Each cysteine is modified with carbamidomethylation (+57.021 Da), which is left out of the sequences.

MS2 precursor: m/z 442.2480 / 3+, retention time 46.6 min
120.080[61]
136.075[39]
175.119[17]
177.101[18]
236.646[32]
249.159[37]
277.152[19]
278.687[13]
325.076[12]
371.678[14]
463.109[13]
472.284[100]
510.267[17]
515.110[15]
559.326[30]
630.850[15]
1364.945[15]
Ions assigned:
175.12: y1
472.28: y4
236.65: y4(2+)
277.15: b2
249.16: a2
120.08: imm F
136.08: imm Y
Candidates:
* YIFTQLSPVTR	90%
Matched intensity: 65% | Bond coverage: 3 of 10 | Source protein: DNA topoisomerase 2 top-2 (top-2, Q23670) | Taxon: Caenorhabditis elegans | Observed mass: 1323.722 Da

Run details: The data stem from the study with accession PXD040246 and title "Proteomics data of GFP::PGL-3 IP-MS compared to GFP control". Sample origin: Caenorhabditis elegans. Sample details: material: embryos; treatment: heat stress (26 °C); extract: GFP-Trap immunoprecipitation. enzyme=trypsin. Fragmentation by HCD; spectra measured on Orbitrap Exploris 480.